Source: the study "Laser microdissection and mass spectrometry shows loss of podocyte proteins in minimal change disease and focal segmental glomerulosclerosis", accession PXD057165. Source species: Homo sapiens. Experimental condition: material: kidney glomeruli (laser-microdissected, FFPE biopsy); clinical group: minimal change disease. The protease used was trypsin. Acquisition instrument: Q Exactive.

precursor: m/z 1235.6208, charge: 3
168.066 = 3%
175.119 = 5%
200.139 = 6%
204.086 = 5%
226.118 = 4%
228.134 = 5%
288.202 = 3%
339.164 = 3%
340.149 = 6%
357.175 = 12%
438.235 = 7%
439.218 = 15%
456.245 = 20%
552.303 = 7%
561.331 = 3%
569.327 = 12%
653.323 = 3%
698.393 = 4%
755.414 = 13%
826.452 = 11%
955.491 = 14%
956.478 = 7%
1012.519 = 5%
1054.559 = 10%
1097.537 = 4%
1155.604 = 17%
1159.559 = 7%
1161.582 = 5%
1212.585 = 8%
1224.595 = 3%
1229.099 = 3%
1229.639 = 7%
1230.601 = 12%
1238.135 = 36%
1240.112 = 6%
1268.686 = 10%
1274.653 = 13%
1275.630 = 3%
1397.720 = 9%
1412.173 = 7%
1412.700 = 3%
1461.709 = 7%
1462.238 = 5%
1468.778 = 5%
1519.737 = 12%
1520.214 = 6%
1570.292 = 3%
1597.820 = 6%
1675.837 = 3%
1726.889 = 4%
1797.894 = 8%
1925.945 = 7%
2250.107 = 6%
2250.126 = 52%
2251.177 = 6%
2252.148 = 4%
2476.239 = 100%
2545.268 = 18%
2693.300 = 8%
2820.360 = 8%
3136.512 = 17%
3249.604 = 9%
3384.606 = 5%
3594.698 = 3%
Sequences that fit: {"QVEVIVDTGAM(ox)APGAPQVQAEEAELTVEAGHTATLR": "99%"}
Mods: oxidation on M11; Monoisotopic mass: 3703.8363 Da; Share of listed intensity explained: 61%; Protein's organism: Homo sapiens; Observed mass: 3703.841 Da; Stretches of unproven order: Q1-V2, V6-D7, T8-A10, P13-A15, P16-V18, A20-E21, T32-T34
Labelled peaks:
175.119 y1+
288.202 y2+
561.331 y5+
698.393 y6+
755.414 y7+
826.452 y8+
955.491 y9+
1054.559 y10+
1155.604 y11+
1268.686 y12+
1397.720 y13+
1468.778 y14+
1597.820 y15+
1797.894 y17+
1925.945 y18+
2250.126 y21+
1238.135 y24++
2693.300 y26+
1461.709 y29++
3136.512 y31+
3249.604 y32+
228.134 b2+
357.175 b3+
456.245 b4+
569.327 b5+
1012.519 b10+
1159.559 b11+
1230.601 b12+
1229.099 y24-H2O++
339.164 b3-H2O+
340.149 b3-NH3+
438.235 b4-H2O+
439.218 b4-NH3+
552.303 b5-NH3+
1212.585 b12-H2O+
200.139 a2+
226.118 int. PQ
653.323 int. PQVQAE